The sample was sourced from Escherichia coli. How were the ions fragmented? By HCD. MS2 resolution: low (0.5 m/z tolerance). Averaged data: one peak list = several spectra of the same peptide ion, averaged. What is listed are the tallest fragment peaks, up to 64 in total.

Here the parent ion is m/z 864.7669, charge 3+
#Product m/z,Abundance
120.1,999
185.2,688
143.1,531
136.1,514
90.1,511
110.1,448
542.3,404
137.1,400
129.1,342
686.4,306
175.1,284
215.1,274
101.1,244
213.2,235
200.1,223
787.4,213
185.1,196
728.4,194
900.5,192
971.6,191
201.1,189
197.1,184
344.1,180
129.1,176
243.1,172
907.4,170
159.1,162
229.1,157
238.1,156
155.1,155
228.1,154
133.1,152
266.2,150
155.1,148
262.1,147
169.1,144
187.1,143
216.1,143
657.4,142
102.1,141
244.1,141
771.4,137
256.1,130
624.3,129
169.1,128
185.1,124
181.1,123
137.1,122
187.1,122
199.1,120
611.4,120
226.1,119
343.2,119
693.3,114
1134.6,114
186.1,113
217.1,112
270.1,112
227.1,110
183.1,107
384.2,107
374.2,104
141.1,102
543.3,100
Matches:
#1 VINDNF[Deamidated]GIIEGLM[Oxidation]TTVHATTATQK[Deamidated] (prob. 60%)
Fragment assignments: b2 +VI 213.2, b6-H2O 686.4, a2 185.2, imm(H) 110.1